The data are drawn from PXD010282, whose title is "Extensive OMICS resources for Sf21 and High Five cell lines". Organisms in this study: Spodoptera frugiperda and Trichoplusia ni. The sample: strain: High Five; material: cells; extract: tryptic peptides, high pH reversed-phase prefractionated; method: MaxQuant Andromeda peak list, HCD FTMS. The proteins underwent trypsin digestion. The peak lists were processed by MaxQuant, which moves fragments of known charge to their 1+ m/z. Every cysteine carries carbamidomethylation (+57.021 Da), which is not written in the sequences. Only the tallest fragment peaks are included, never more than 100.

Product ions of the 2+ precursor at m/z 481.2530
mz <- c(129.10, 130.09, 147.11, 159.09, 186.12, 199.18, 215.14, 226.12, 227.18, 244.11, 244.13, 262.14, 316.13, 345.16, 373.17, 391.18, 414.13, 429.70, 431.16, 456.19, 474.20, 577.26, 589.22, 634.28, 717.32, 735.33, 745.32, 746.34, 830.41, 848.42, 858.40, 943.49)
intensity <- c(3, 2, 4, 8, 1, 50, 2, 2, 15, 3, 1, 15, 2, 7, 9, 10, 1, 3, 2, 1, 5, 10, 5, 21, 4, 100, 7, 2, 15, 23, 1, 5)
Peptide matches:
* LLTGWEDK (prob. 0.99)
PTMs: none | Precursor mass error: -0.2 ppm | Observed mass: 960.491 Da
Ion assignments:
m/z 129.10: y1-H2O
m/z 130.09: y1-NH3
m/z 147.11: y1
m/z 159.09: imm(W)
m/z 199.18: a2
m/z 215.14: internal-LT
m/z 227.18: b2
m/z 244.11: internal-GW
m/z 244.13: y2-H2O
m/z 262.14: y2
m/z 316.13: internal-WE
m/z 345.16: internal-TGW
m/z 373.17: y3-H2O
m/z 391.18: y3
m/z 431.16: internal-WED
m/z 474.20: internal-TGWE
m/z 577.26: y4
m/z 634.28: y5
m/z 717.32: y6-H2O
m/z 735.33: y6
m/z 830.41: y7-H2O
m/z 848.42: y7